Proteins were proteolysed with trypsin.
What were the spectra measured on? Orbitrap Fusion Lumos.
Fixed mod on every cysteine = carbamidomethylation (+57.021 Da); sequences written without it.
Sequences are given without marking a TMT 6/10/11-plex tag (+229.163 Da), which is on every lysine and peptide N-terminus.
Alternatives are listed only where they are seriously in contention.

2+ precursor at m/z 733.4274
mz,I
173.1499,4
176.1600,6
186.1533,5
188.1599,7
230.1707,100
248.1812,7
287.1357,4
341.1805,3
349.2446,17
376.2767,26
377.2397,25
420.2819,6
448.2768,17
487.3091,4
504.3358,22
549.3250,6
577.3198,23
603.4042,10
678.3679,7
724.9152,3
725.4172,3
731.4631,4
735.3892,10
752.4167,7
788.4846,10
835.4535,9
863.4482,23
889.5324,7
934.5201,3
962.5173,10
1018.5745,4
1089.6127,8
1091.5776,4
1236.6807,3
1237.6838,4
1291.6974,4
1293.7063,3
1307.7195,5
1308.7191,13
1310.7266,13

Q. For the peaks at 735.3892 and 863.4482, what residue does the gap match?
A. Observed 128.0590, residue mass 128.0586, matched to glutamine (Q).

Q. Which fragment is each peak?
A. 376.2767: y1 +K; 504.3358: y2 +Q; 603.4042: y3 +V; 731.4631: y4 +Q; 788.4846: y5 +G; 889.5324: y6 +T; 1018.5745: y7 +E; 1089.6127: y8 +A; 377.2397: b1 +F; 448.2768: b2 +A; 577.3198: b3 +E; 678.3679: b4 +T; 735.3892: b5 +G; 863.4482: b6 +Q; 962.5173: b7 +V; 487.3091: y2-NH3; 349.2446: a1; 420.2819: a2; 549.3250: a3; 835.4535: a6; 934.5201: a7; 724.9152: precursor-NH3++; 287.1357: internal TGQ; 230.1707: intact tag; 725.4172: precursor-NH3++ iso1

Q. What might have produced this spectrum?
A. FAETGQVQK (confident, 99%)

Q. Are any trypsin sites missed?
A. Count: 0.

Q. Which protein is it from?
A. Clathrin heavy chain 1 (Cltc, Q68FD5), residues 492 to 500 (shared; other genes: 1).

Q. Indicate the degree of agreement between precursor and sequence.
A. The calculated m/z is 733.4244, so the error is +4.1 ppm.

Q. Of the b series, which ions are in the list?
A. b1, b2, b3, b4, b5, b6 and b7.